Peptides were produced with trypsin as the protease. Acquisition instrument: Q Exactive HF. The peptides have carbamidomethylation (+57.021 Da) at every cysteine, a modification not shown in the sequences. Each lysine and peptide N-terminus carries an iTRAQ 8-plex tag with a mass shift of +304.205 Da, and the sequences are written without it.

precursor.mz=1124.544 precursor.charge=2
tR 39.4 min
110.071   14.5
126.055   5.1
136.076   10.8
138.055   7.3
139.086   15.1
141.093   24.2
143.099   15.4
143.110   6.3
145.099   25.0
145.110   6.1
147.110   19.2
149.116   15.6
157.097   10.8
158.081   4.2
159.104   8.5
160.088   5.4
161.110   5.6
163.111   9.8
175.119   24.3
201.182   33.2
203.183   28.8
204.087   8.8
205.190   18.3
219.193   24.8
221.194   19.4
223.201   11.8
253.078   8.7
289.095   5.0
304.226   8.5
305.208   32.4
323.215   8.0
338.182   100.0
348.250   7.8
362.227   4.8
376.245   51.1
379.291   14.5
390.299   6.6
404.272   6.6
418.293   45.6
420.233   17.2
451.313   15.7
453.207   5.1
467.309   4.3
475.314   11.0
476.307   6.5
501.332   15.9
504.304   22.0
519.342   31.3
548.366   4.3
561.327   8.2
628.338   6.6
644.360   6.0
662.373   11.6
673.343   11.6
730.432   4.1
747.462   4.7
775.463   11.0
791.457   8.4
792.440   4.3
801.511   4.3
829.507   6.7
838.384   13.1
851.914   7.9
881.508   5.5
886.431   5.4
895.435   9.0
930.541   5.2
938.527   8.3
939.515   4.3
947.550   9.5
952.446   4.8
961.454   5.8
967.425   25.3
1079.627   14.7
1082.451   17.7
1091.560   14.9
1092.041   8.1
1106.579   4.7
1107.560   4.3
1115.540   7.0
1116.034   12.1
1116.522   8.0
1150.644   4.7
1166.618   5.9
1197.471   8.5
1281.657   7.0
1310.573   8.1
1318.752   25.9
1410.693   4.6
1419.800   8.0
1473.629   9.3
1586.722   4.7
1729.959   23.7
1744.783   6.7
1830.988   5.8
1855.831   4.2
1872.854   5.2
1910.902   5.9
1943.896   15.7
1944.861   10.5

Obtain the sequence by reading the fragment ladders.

With a charge of 2+, the precursor at m/z 1124.544 amounts to 2247.073 Da as a neutral molecule.

From a start of water plus a proton (19.018), the y ions read from the C-terminal end:
y1 175.119: +156.101 = R
y2 338.182: +163.063 = Y
y3 453.207: +115.025 = D
y 838.384: +385.177 = unidentified residues
y 967.425: +129.041 = E
y 1082.451: +115.026 = D
y 1197.471: +115.020 = D
y 1310.573: +113.102 = L/I
y 1473.629: +163.056 = Y
y 1586.722: +113.093 = L/I
y 1744.783: +158.061 = a gap consistent with A + S, or G + T
y 1872.854: +128.071 = Q
Interval from the last y ion to the full peptide (MH+): 375.23 = A with the terminal +304.21

b series (read from the N-terminus; start 1.007, a proton):
b1 376.245: +375.238 = A with the terminal +304.21
b2 504.304: +128.059 = Q
b3 561.327: +57.023 = G
b4 662.373: +101.046 = T
b5 775.463: +113.090 = L/I
b6 938.527: +163.064 = Y
b8 1166.618: +228.091 = a gap consistent with M + P, or N + N
b9 1281.657: +115.039 = D
b10 1410.693: +129.036 = E
b 1910.902: +500.209 = unidentified residues
From the final b ion to the full peptide (MH+, water subtracted): 319.17 = a gap consistent with R + Y

That gives AQGTLYLDDE[385.177 Da]DYR; these steps do not settle the rest. L is written for L/I.

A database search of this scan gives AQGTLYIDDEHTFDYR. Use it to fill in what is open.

HTF accounts for the 385.177 gap (calc. 385.175).
Whole peptide: calculated 2247.075 Da, measured 2247.073.

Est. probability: 0.99
Annotated peaks: 110.071 -> imm. H | 136.076 -> imm. Y | 175.119 -> y1 | 338.182 -> y2 | 348.250 -> a1 | 376.245 -> b1 | 453.207 -> y3 | 476.307 -> a2 | 504.304 -> b2 | 561.327 -> b3 | 644.360 -> b4-H2O | 662.373 -> b4 | 747.462 -> a5 | 775.463 -> b5 | 838.384 -> y6 | 938.527 -> b6 | 967.425 -> y7 | 1082.451 -> y8 | 1115.540 -> p-H2O^2 | 1116.034 -> p-NH3^2 | 1166.618 -> b8 | 1197.471 -> y9 | 1281.657 -> b9 | 1310.573 -> y10 | 1410.693 -> b10 | 1473.629 -> y11 | 1586.722 -> y12 | 1744.783 -> y14 | 1855.831 -> y15-NH3 | 1872.854 -> y15 | 1910.902 -> b14